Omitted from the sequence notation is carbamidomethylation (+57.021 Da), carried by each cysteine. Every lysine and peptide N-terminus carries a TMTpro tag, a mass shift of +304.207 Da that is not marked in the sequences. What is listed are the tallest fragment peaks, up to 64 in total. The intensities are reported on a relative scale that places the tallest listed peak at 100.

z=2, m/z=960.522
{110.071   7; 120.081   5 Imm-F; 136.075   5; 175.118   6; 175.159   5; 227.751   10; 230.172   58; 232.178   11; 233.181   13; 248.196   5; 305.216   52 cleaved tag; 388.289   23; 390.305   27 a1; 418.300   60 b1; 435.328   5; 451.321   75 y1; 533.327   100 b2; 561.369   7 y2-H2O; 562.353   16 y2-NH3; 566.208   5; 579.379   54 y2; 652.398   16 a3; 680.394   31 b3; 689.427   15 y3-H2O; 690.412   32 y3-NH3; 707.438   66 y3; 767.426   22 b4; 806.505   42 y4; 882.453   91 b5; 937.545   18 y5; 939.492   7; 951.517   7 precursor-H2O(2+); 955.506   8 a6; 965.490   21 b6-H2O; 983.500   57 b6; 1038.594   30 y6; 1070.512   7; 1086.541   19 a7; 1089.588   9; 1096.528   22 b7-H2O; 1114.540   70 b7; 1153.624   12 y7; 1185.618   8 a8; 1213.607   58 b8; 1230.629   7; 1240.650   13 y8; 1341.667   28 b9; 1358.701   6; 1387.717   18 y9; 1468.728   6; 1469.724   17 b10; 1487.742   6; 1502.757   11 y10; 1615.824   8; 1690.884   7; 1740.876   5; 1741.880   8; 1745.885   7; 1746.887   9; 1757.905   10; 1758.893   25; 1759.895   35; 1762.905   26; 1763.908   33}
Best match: LDFSDTMVQQK
How sure: 99%
Modified residues: only the fixed ones; Calculated mass: 1919.0319 Da; Matched intensity: 75%; Cleavages seen: 10 of 10; Protein: Serine/threonine-protein kinase N2 (PKN2, Q16513); Protein positions: 34-44; Taxon: Homo sapiens; Observed mass: 1919.029 Da

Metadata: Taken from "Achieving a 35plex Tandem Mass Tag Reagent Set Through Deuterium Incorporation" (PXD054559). The sample was taken from Homo sapiens. Sample conditions: material: cells. Enzyme: trypsin. Fragmentation mode: HCD.